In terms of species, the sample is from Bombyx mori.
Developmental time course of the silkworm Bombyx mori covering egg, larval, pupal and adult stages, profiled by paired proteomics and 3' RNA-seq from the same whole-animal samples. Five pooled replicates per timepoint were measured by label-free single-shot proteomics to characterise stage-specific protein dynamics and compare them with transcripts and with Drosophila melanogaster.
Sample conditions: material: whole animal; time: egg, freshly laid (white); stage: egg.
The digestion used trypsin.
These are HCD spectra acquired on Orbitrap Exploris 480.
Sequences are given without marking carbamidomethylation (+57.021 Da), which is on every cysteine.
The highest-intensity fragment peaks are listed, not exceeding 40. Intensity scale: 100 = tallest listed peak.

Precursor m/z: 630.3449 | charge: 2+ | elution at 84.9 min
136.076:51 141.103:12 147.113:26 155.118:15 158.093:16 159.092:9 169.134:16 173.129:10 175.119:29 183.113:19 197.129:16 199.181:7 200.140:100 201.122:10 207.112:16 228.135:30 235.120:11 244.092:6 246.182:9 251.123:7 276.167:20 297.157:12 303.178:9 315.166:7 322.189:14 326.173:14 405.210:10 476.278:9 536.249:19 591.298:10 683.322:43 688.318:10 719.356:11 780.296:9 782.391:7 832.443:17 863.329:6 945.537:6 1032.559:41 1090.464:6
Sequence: NISLLQDSLEK
Match probability: 0.99
Other candidates: none
Calculated mass: 1258.6769 Da | Precursor mass error: -1.3 ppm | Intensity explained: 39% | Cleavages seen: 7 of 10 | Precursor neutral mass: 1258.675 Da | Order not fixed by the main ion series: N1-I2, S8-E10
What each peak is: y1 = 147.11; a2 = 200.14; b2 = 228.14; b3-H2O = 297.16; b3 = 315.17; y4 = 476.28; y5 = 591.30; y6 = 719.36; y7 = 832.44; y8 = 945.54; y9 = 1032.56